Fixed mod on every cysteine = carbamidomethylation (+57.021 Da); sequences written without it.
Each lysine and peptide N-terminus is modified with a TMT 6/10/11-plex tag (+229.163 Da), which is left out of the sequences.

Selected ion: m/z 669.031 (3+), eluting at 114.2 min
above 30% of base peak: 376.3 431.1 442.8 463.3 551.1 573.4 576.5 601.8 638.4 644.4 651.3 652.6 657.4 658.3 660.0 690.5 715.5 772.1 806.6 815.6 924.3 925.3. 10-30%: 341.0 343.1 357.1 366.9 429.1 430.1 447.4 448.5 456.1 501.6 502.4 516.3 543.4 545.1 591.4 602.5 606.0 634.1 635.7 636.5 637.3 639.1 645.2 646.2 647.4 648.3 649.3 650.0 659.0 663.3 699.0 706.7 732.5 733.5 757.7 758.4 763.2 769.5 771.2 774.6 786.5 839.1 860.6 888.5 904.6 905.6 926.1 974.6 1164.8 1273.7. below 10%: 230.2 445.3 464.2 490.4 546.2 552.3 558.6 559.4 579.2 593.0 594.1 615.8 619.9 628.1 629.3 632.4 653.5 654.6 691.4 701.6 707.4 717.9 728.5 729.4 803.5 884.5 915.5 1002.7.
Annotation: y1+ at 376.3 | y2+ at 463.3 | y3+ at 576.5 | y4+ at 690.5 | y5+ at 803.5 | y6+ at 860.6 | y6++ at 431.1 | y7+ at 974.6 | b4+ at 632.4 | b5+ at 769.5 | b6+ at 884.5 | b6++ at 442.8 | b7++ at 516.3 | b8++ at 573.4 | b9++ at 601.8 | b11++ at 715.5 | b12++ at 772.1 | b13++ at 815.6 | y2-H2O+ at 445.3 | y5-NH3+ at 786.5 | b13-H2O++ at 806.6 | prec-H2O+++ at 663.3 | y2+ iso1 at 464.2 | y4+ iso1 at 691.4
Candidates, best first:
1. DSLSHDFNGLNLSK - 0.99
Modifications: only the fixed ones; Bond coverage: 10 of 13; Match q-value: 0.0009; Precursor neutral mass: 2004.071 Da; Residues whose order the peaks leave open: D1-S4

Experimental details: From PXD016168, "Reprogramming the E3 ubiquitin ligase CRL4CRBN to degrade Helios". Sample: Homo sapiens. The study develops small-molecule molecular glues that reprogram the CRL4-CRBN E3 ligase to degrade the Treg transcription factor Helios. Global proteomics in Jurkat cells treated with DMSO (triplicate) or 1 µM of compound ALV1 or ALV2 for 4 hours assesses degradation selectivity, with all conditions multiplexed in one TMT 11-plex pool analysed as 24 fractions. The sample: run type: fraction series; strain: Jurkat; material: cells; health: T-cell acute lymphoblastic leukemia cell line; time: 4 hours; tmt channels: vehicle (DMSO) x3, ALV1 1 µM, ALV2 1 µM; fraction: 13. The proteins underwent trypsin digestion. Tandem mass spectra were obtained on Orbitrap Fusion Lumos by means of CID fragmentation. The fragment scans are low resolution (about ±0.5 m/z).